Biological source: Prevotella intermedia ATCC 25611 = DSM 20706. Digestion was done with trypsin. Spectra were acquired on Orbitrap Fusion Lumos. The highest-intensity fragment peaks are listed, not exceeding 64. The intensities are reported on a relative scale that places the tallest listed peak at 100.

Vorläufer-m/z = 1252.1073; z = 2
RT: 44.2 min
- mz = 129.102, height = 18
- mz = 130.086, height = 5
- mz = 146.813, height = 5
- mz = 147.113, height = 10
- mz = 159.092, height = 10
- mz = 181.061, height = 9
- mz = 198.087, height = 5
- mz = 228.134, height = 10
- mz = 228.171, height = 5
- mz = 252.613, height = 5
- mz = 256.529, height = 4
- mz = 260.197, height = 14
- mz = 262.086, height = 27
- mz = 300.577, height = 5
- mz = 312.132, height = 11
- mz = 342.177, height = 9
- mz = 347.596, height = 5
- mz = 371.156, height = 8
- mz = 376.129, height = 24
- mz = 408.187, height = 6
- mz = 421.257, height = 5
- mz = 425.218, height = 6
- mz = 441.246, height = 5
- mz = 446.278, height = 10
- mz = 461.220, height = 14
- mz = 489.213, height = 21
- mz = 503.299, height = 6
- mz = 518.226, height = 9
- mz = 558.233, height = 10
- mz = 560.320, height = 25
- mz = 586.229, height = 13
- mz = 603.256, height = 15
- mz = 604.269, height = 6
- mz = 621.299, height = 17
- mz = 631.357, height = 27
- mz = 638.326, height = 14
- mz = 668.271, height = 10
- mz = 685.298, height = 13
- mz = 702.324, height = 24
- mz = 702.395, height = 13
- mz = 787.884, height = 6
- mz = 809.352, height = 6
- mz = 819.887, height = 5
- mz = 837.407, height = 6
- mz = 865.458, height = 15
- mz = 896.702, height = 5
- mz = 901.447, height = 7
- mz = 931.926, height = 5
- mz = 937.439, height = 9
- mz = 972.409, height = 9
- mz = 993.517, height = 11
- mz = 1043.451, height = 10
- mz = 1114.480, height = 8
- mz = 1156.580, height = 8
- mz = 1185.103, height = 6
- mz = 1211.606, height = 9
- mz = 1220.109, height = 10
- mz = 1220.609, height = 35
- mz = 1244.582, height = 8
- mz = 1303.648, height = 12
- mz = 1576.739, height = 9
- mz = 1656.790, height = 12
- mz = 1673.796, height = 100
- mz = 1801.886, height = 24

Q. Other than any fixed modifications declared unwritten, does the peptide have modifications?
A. Yes, modified as follows: oxidation on M2.

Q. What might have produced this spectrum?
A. {"NM(+15.99)NLNVKPGTDFYQYAAGGWLK": "99%"}

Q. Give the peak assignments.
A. 147.113 is y(1) +K, 260.197 is y(2) +L, 446.278 is y(3) +W, 503.299 is y(4) +G, 560.320 is y(5) +G, 631.357 is y(6) +A, 702.395 is y(7) +A, 865.458 is y(8) +Y, 993.517 is y(9) +Q, 1156.580 is y(10) +Y, 1303.648 is y(11) +F, 1576.739 is y(14) +GTD, 1673.796 is y(15) +P, 837.407 is y(15) 2+, 1801.886 is y(16) +K, 901.447 is y(16) 2+, 262.086 is b(2) +NM(+15.99), 376.129 is b(3) +N, 489.213 is b(4) +L, 603.256 is b(5) +N, 702.324 is b(6) +V, 819.887 is b(14) 2+, 129.102 is y(1)-H2O, 130.086 is y(1)-NH3, 198.087 is b(2)-CH4SO, 312.132 is b(3)-CH4SO, 586.229 is b(5)-NH3, 638.326 is b(6)-CH4SO, 685.298 is b(6)-NH3, 461.220 is a(4), 1220.109 is precursor-CH4SO 2+, 228.134 is internal NL, 228.171 is internal VK, 342.177 is internal NLN, 371.156 is internal PGTD, 441.246 is internal NLNV, 518.226 is internal PGTDF, 159.092 is imm W

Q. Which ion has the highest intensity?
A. mz=1673.796; ion=y(15); description=the last 15 residues (PGTDFYQYAAGGWLK), charge 1+